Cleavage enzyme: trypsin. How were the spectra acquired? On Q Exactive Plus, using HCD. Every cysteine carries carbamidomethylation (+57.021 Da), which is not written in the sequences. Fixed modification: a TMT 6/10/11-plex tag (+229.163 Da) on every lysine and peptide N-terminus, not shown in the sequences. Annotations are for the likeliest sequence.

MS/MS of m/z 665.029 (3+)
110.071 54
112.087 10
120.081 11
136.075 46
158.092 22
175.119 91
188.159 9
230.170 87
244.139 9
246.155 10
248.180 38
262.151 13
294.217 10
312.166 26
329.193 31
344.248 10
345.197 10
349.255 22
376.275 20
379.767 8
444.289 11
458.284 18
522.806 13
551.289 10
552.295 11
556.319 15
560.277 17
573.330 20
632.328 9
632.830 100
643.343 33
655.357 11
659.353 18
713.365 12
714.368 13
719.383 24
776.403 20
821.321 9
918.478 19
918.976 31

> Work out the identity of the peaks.
112.09 immonium R-NH3; 136.08 immonium Y; 158.09 y1-NH3; 175.12 y1; 230.17 whole tag; 294.22 b1++; 312.17 y3-NH3; 329.19 y3; 458.28 b4++; 522.81 b5++; 556.32 y5; 573.33 b6++; 659.35 parent-NH3+++; 719.38 b8++; 776.40 b9++

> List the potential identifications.
KQAEETYENIPGR
Probability correct: 99%